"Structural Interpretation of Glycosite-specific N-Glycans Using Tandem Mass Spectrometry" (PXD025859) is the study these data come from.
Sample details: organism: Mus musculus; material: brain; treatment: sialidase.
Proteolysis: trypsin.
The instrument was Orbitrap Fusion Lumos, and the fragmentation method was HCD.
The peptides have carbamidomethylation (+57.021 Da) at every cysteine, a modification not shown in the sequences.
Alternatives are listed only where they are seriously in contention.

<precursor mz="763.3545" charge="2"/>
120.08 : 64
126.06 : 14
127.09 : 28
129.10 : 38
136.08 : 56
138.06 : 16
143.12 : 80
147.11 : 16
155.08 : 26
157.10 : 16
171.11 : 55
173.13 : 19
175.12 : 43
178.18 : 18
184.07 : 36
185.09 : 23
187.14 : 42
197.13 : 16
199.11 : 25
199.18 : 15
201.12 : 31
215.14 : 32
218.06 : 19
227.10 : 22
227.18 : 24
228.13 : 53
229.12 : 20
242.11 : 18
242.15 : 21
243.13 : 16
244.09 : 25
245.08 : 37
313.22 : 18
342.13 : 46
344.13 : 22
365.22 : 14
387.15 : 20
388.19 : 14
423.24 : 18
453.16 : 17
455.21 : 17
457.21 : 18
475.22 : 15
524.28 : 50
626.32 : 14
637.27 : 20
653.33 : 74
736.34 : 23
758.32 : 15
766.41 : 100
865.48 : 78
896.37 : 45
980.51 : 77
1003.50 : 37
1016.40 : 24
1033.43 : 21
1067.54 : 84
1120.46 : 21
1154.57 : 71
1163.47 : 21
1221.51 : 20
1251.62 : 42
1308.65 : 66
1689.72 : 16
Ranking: {"GCGPSSDVIETFTR": "99%"}
Mods: only the fixed ones; Monoisotopic mass: 1524.6879 Da; Mass error: +4.3 ppm; Bonds covered: 11 of 13; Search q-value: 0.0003; Protein match: Contactin-1 (Cntn1, P12960); Protein positions: 890-903; Taxon: Mus musculus; Peptide ends: one end was not made by the enzyme
Identified fragments: y6 = 766.41; y9 = 1067.54; y7 = 865.48; y8 = 980.51; y5 = 653.33; y10 = 1154.57; y12 = 1308.65; F immonium = 120.08; y4 = 524.28; y1 = 175.12; y11 = 1251.62; PSSD internal = 387.15; b2 = 218.06; GPS internal = 242.11; y3 = 423.24; y11(2+) = 626.32